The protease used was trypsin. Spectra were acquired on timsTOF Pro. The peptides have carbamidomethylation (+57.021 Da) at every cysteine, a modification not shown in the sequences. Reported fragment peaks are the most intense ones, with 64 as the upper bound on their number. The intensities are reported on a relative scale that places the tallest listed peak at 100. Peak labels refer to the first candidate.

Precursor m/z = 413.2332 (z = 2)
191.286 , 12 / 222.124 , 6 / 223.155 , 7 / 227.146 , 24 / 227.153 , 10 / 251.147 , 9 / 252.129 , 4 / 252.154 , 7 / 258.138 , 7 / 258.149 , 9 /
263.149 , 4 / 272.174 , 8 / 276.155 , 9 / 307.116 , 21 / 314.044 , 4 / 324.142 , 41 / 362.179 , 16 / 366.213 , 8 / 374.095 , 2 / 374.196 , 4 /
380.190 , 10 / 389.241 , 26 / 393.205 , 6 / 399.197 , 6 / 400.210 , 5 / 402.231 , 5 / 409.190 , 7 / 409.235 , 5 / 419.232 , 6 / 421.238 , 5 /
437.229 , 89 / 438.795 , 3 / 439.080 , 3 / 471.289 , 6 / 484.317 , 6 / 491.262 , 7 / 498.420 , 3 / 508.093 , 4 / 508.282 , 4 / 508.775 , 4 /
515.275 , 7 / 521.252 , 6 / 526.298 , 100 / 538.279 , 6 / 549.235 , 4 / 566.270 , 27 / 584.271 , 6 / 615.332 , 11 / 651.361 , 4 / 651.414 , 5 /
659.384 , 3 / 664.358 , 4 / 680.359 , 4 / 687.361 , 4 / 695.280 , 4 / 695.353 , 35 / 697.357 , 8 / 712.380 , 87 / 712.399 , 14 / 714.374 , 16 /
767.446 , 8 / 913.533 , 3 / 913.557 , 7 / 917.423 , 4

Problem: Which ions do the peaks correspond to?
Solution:
- y5, 526.298
- b3, 437.229
- y6, 712.380
- y4, 389.241
- y3, 276.155
- a2, 272.174
- internal WHIT, 538.279
- a3, 409.235
- b5, 651.361
- y5-H2O, 508.282

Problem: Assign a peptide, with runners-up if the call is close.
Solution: LWHITGV (prob. 98%)